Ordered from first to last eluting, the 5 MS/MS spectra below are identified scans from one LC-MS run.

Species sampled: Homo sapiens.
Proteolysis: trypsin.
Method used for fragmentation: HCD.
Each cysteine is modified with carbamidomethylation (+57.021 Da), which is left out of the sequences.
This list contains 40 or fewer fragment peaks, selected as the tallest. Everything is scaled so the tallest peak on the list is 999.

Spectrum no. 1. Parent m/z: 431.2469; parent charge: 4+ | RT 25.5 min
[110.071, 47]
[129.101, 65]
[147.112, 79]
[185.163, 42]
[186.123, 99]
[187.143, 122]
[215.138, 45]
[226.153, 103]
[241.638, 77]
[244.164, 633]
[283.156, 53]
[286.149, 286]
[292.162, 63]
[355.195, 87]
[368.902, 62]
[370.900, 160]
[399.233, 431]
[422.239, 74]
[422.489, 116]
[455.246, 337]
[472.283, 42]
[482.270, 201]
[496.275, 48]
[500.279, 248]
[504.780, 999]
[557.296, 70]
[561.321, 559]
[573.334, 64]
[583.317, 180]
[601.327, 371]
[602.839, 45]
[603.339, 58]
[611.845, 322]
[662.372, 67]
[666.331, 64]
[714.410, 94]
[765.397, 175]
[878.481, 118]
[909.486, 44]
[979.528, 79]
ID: REITTLVSRVGHEPK 0.99
Modifications: none | Monoisotopic mass: 1720.9584 Da | Precursor error: +0.0 ppm | Observed mass: 1720.958 Da
Identified fragments: 504.780 (y9^2); 244.164 (y2); 561.321 (y10^2); 399.233 (b3); 601.327 (b5); 455.246 (y8^2); 611.845 (y11^2); 286.149 (b2); 500.279 (b4); 482.270 (b4-H2O); 583.317 (b5-H2O); 187.143 (internal-IT-CO); 226.153 (y2-H2O); 714.410 (b6); 355.195 (y3-H2O); 147.112 (y1); 241.638 (b4-H2O^2); 662.372 (y12^2); 129.101 (y1-H2O); 573.334 (a5); 292.162 (b5-H2O^2); 603.339 (y11-H2O^2 M+1); 110.071 (H immonium); 602.839 (y11-H2O^2); 215.138 (internal-IT); 909.486 (y8); 472.283 (a4)

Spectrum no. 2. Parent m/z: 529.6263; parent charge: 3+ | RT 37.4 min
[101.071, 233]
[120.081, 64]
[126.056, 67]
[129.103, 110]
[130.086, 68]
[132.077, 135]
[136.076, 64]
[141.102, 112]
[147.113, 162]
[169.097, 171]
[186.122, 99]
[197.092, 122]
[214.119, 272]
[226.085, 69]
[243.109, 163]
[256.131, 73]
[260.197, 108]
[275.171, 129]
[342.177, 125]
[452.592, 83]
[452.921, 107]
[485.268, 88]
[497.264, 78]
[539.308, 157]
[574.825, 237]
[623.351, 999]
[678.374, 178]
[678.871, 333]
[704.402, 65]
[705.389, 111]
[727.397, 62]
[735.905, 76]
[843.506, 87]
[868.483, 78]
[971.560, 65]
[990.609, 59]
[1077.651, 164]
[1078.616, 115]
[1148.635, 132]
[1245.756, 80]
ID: VNQPASFAIRLN(+0.98)GAK 0.99
Modifications: deamidation on N12 | Monoisotopic mass: 1585.8576 Da | Precursor error: -0.4 ppm | Observed mass: 1585.857 Da
Identified fragments: 623.351 (y12^2); 678.871 (y13-NH3^2); 214.119 (b2); 574.825 (y11^2); 101.071 (Q immonium); 678.374 (y13-H2O^2); 169.097 (internal-PA); 243.109 (internal-NQ); 147.113 (y1); 539.308 (y10^2); 1148.635 (y11); 275.171 (y3); 342.177 (b3); 197.092 (b2-NH3); 141.102 (internal-PA-CO); 129.103 (y1-H2O); 186.122 (a2); 843.506 (y8); 256.131 (internal-PAS); 130.086 (y1-NH3); 120.081 (F immonium)

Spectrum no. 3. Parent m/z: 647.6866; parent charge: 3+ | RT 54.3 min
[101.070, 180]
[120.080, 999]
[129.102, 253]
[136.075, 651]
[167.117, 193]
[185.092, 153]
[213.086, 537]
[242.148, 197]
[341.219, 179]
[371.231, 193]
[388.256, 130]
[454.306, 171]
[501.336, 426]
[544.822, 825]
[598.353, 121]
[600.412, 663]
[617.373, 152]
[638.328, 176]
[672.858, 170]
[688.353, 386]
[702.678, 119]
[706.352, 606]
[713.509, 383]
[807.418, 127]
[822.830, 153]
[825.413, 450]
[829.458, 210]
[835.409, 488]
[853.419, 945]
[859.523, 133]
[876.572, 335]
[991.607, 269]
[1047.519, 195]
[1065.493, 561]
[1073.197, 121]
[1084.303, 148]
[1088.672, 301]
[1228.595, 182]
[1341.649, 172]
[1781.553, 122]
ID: (+42.01)-TTRFASFPDYLVIQIK 0.90
Modifications: acetylation on the N-terminus | Monoisotopic mass: 1940.0407 Da | Precursor error: -1.4 ppm | Observed mass: 1940.038 Da
Identified fragments: 120.080 (F immonium); 853.419 (b7); 544.822 (y9^2); 600.412 (y5); 136.075 (Y immonium); 706.352 (b6); 1065.493 (b9); 213.086 (internal-PD); 835.409 (b7-H2O); 501.336 (y4); 688.353 (b6-H2O); 129.102 (y1-H2O); 242.148 (internal-IQ); 371.231 (y3-NH3); 101.070 (Q immonium); 341.219 (internal-VIQ); 1341.649 (b11); 454.306 (internal-LVIQ); 185.092 (internal-PD-CO); 859.523 (y7-NH3); 388.256 (y3)

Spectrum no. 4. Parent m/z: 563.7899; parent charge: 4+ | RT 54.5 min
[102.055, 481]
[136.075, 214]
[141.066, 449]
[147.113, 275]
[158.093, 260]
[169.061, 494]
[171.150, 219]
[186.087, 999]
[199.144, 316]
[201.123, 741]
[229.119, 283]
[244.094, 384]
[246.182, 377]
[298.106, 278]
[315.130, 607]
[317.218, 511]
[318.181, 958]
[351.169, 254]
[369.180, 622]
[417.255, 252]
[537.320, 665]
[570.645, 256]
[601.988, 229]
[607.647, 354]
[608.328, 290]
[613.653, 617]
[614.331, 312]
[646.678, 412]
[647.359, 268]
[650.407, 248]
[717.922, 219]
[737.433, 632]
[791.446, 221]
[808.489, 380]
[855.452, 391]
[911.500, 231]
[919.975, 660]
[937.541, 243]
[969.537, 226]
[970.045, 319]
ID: ANEVEQM(+15.99)IRDLEASIARYK 0.90
Modifications: oxidation on M7 | Monoisotopic mass: 2251.1267 Da | Precursor error: +1.7 ppm | Observed mass: 2251.130 Da
Identified fragments: 186.087 (b2); 201.123 (internal-SI); 537.320 (y4); 919.975 (y15^2); 737.433 (y6); 613.653 (y15^3); 315.130 (b3); 169.061 (b2-NH3); 102.055 (E immonium); 646.678 (y16^3); 855.452 (y14^2); 244.094 (internal-NE); 229.119 (internal-EV); 298.106 (b3-NH3); 147.113 (y1); 158.093 (a2); 570.645 (y14^3); 650.407 (y5); 791.446 (y7-NH3); 136.075 (Y immonium)

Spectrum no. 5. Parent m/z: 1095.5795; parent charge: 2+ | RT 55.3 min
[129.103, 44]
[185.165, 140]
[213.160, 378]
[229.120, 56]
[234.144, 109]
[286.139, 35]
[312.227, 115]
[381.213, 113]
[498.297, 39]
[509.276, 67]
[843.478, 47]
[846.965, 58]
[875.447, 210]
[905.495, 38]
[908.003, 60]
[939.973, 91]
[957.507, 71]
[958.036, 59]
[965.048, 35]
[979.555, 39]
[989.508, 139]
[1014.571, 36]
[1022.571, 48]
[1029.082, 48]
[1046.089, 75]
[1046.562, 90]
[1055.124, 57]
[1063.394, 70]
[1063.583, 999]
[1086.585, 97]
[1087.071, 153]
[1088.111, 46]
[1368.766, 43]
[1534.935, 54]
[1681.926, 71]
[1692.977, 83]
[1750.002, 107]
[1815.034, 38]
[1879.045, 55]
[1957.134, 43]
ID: VLVEGPLNNLRESLM(+15.99)QFSK 0.90
Modifications: oxidation on M15 | Monoisotopic mass: 2189.1514 Da | Precursor error: -3.2 ppm | Observed mass: 2189.144 Da
Identified fragments: 1063.583 (prec-CH4SO^2); 213.160 (b2); 875.447 (y15^2); 1087.071 (prec-NH3^2); 185.165 (a2); 989.508 (y17^2); 312.227 (b3); 381.213 (y3); 234.144 (y2); 1086.585 (prec-H2O^2); 939.973 (y16^2); 957.507 (y17-CH4SO^2); 1681.926 (b15); 509.276 (y4); 229.120 (internal-VE); 129.103 (y1-H2O); 498.297 (b5); 905.495 (b16^2); 286.139 (internal-VEG)